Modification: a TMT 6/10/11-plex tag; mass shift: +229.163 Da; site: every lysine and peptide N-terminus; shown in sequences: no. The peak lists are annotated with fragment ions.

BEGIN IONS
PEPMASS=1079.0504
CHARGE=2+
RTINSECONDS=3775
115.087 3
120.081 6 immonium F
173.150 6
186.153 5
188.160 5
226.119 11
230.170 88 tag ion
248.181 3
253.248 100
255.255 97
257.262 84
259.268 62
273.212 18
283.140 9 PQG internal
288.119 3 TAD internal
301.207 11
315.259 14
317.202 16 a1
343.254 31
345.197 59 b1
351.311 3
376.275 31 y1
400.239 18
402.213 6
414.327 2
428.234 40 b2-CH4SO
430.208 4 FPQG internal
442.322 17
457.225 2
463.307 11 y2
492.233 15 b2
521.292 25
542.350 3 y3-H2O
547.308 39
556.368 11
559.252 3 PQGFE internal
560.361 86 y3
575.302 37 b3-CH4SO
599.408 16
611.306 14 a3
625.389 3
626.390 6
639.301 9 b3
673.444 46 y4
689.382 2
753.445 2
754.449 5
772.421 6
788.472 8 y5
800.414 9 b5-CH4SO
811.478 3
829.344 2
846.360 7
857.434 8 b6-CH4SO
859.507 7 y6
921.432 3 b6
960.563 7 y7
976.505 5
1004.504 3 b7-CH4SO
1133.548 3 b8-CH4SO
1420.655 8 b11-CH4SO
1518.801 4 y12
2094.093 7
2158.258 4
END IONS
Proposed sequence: DM(+15.99)FPQGFETADLPSK
Conf.: secure
Modifications: oxidation on M2 | Elemental formula: C91[13C]8H151N19[15N]2O30S | Mass error: -0.1 ppm | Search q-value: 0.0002 | Source protein: thioredoxin-dependent peroxiredoxin (KIW84_072235, A0A9D4ZWX1)

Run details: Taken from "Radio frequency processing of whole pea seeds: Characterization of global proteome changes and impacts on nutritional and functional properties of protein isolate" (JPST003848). The sample originates from Lathyrus oleraceus subsp. oleraceus. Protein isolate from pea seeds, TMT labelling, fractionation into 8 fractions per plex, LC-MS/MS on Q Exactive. Experimental condition: material: seed protein isolate. Enzyme: trypsin. MS/MS acquired on Q Exactive.